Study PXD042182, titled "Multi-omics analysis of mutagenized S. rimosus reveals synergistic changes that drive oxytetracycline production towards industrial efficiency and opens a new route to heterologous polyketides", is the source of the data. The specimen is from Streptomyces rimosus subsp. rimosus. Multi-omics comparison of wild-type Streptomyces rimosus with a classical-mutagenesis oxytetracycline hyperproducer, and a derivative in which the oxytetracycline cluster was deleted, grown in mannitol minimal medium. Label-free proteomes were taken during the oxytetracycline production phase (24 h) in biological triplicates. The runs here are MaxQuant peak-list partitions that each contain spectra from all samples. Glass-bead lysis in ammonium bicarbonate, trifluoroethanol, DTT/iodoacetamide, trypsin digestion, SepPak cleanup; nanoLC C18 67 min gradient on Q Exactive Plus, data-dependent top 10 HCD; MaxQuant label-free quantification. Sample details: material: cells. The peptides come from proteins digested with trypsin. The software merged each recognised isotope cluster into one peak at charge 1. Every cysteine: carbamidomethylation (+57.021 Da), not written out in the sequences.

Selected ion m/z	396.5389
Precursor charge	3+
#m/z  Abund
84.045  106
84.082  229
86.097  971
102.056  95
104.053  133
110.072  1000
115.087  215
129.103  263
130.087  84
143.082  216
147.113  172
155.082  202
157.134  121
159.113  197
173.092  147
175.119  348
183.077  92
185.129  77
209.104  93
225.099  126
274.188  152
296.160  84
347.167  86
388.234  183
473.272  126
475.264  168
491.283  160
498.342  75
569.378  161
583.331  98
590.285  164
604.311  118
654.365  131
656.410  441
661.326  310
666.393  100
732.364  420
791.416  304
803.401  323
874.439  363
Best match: EALAAAADKGDR, confident
Modifications: none; Elemental formula: C48H82N16O19; Monoisotopic mass: 1186.5942 Da; Cleavages seen: 8 of 11; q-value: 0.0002; Protein: Trehalose import ATP-binding protein SugC (sugC, A0ABY3Z1V3); Protein positions: 265-276
Assigned peaks: {"y1 +R": 175.12, "y3 +GD": 347.17, "y4 +K": 475.26, "y5 +D": 590.29, "y6 +A": 661.33, "y7 +A": 732.36, "y8 +A": 803.40, "y9 +A": 874.44, "b2-H2O": 183.08, "b3-H2O": 296.16, "a1": 102.06, "a2": 173.09, "int(AA-CO)": 115.09, "int(AA)": 143.08, "int(AL-CO)": 157.13, "int(AL)": 185.13, "immonium E-H2O": 84.05, "immonium K-NH3": 84.08, "immonium L/I": 86.10}